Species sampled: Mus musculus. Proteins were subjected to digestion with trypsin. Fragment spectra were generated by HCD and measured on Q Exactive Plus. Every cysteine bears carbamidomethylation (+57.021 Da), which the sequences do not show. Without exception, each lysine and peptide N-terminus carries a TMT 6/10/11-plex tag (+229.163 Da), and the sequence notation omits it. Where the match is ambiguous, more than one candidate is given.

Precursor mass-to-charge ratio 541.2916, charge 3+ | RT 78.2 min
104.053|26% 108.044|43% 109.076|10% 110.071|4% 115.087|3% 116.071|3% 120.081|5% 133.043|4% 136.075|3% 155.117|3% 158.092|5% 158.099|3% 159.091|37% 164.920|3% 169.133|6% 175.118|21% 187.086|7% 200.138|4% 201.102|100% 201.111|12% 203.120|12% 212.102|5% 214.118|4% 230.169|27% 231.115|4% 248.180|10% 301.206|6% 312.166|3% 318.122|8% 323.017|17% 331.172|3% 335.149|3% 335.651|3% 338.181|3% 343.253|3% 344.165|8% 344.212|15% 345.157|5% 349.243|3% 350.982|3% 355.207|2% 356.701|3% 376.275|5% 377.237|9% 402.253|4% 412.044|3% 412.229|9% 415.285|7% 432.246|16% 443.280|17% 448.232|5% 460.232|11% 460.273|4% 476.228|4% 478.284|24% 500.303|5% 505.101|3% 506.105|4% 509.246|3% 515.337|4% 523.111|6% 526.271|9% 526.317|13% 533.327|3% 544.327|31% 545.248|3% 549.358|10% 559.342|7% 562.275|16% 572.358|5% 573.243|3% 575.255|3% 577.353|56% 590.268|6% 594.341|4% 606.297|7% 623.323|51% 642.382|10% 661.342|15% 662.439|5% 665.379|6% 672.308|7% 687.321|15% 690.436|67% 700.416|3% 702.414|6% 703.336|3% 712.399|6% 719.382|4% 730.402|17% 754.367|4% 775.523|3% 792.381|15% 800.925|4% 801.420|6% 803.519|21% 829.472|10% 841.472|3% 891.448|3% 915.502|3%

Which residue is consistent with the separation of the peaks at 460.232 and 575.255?
The gap comes to 115.023. The residue that fits is asparagine (N) with deamidation, residue mass 115.027.

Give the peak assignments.
mz,ion
175.118,y1 +R
460.232,y4 +GPM
575.255,y5 +N[Deamidated]
672.308,y6 +P
623.323,y11(2+)
377.237,b1 +F
478.284,b2 +T
577.353,b3 +V
690.436,b4 +L
803.519,b5 +L
158.092,y1-17
460.273,b2-18
559.342,b3-18
349.243,a1
549.358,a3
662.439,a4
775.523,a5
104.053,imm(M)
120.081,imm(F)
230.169,intact tag

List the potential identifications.
* FTVLLM[Oxidation]PN[Deamidated]GPMR (fairly high)
Probably mixed in: NVTWVMVNLCR, 3+, precursor 540.96. Ions: y2 335.149, b2 443.280, y3 448.232, b3 544.327, y4 562.275, y5 661.342, b4 730.402, y6 792.381, b5 829.472, y7 891.448